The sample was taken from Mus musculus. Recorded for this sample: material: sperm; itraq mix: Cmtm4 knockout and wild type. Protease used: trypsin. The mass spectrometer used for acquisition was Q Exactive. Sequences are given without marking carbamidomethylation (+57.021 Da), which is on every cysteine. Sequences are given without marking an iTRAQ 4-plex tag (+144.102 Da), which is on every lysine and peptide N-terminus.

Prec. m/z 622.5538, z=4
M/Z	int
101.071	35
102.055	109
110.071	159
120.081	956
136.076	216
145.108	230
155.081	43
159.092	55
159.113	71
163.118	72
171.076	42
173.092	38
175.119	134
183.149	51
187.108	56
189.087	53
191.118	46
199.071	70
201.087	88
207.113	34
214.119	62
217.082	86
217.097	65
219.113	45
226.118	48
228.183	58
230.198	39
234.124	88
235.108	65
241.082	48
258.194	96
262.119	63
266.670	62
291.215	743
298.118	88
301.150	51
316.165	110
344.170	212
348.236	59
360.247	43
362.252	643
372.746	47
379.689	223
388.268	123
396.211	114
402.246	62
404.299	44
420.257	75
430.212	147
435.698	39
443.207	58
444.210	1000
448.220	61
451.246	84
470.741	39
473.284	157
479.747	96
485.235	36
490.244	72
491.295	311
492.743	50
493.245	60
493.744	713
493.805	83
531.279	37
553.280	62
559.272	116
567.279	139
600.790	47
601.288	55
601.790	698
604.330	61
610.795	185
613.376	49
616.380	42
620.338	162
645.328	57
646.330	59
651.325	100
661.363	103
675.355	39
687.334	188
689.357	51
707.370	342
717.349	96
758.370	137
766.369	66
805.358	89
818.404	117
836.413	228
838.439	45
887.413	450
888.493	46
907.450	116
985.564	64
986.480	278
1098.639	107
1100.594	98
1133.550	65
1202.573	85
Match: NHYQAEVFSVNFAESEEAK
Confidence: secure, 99%
Modified residues: only the fixed ones
Formula: C105[13C]6H163N27[15N]2O36
Calculated mass: 2486.1958 Da
Error: -3.9 ppm
Explained intensity: 77%
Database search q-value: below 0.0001
Residues the ladder does not order: N1-H2, V10-N11
Matched peaks: {"imm. Q": 101.07, "imm. E": 102.06, "imm. H": 110.07, "imm. F": 120.08, "imm. Y": 136.08, "whole tag": 145.11, "int. SV-CO": 159.11, "int. AE-CO": 173.09, "int. SV": 187.11, "int. ES-CO": 189.09, "int. FA-CO": 191.12, "int. ES-H2O": 199.07, "int. AE": 201.09, "int. FS-CO": 207.11, "int. VN": 214.12, "int. ES": 217.08, "int. FS-H2O": 217.10, "int. FA": 219.11, "int. NF-CO": 234.12, "int. FS": 235.11, "int. NF": 262.12, "y1": 291.22, "int. SVN": 301.15, "b4^2": 344.17, "y2": 362.25, "b5^2": 379.69, "b2": 396.21, "b6-NH3^2": 435.70, "b6^2": 444.21, "int. FSVN": 448.22, "y3-H2O": 473.28, "b7-NH3^2": 485.24, "y3": 491.30, "b7^2": 493.74, "a3": 531.28, "b3": 559.27, "b8^2": 567.28, "b9-H2O^2": 601.79, "b9^2": 610.80, "y4": 620.34, "b10-H2O^2": 651.33, "b4": 687.33, "y5-H2O": 689.36, "y5": 707.37, "b11^2": 717.35, "b5": 758.37, "y6-H2O": 818.40, "y6": 836.41, "b6": 887.41, "y7": 907.45, "b7": 986.48, "b8": 1133.55, "b9-H2O": 1202.57}